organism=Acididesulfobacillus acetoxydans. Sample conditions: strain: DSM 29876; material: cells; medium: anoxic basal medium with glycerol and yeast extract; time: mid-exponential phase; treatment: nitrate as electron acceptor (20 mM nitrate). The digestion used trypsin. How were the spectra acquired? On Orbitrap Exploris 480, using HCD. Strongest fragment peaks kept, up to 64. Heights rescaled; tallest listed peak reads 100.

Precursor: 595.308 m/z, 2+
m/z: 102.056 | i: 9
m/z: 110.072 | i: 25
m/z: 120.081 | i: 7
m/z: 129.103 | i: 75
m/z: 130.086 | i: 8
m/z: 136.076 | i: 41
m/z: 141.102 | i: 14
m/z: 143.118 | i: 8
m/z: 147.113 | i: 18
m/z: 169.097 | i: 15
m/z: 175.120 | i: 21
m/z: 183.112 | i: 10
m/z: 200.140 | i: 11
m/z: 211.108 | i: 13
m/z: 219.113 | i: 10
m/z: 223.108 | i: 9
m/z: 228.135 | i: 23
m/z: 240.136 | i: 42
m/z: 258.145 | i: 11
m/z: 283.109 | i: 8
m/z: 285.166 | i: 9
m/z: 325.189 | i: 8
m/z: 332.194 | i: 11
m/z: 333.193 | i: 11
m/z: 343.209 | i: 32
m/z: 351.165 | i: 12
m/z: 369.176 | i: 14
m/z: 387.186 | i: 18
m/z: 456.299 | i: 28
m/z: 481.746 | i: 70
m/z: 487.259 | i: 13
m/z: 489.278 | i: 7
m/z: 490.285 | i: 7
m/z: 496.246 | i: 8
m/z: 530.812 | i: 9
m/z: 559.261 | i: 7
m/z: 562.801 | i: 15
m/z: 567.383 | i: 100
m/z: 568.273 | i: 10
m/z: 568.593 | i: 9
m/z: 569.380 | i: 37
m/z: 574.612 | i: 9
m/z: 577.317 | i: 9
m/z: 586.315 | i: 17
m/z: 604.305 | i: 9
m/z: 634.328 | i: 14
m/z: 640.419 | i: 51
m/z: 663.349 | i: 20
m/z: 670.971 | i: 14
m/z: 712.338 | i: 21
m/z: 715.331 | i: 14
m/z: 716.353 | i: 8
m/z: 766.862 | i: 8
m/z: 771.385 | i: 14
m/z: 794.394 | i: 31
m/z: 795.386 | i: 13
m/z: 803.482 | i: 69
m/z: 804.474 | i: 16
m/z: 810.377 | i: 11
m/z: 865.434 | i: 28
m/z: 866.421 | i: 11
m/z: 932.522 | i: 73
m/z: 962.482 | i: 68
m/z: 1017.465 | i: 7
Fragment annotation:
- y1-H2O, 129.103
- y9^2, 481.746
- y9, 962.482
- y7, 794.394
- y8, 865.434
- b2, 228.135
- b7, 712.338
- y6, 663.349
- y1, 147.113
- b8-H2O, 795.386
- b2-NH3, 211.108
- a2, 200.140
- y1-NH3, 130.086
- b3, 325.189
Rank 1: INPAMNATMVK (0.99)
Modifications: none | Taxon: Acididesulfobacillus acetoxydans | Measured neutral mass: 1188.601 Da
Likely interfering peptide: EKEYALLPAR (2+, m/z 595.34): y1 175.120, b2 258.145, y3 343.209, b3 387.186, y5 569.380, y6 640.419, y7 803.482, y8 932.522